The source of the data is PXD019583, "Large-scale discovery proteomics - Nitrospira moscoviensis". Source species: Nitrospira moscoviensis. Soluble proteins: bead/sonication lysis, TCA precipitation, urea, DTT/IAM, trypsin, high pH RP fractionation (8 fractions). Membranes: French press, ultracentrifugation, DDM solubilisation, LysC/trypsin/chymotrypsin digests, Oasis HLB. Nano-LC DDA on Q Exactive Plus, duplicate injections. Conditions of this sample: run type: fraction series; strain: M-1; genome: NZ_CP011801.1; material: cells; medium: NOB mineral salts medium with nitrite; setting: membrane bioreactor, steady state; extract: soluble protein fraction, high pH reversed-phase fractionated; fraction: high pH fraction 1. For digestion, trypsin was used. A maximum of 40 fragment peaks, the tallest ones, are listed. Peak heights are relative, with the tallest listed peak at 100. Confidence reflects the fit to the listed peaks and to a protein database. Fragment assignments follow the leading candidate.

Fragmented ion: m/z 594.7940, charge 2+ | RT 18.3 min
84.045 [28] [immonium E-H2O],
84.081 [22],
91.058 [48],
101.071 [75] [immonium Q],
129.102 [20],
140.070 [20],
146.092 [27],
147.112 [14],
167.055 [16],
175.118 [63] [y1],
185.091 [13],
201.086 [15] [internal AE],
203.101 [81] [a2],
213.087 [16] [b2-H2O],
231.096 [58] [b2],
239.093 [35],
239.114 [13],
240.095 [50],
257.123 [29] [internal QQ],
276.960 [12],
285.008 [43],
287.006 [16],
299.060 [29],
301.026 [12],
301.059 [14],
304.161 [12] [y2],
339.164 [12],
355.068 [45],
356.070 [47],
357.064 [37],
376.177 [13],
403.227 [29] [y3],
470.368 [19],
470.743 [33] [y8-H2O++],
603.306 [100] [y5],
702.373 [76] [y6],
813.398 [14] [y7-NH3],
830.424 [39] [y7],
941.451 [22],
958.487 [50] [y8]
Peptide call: TEQQVAEVER - firm, 99%
Mods: none
Theoretical neutral mass: 1187.5782 Da
Share of listed intensity explained: 55%
Protein match: Acriflavin resistance protein acrB (acrB, A0A0K2G7X4)
Protein's organism: Nitrospira moscoviensis
Neutral mass: 1187.573 Da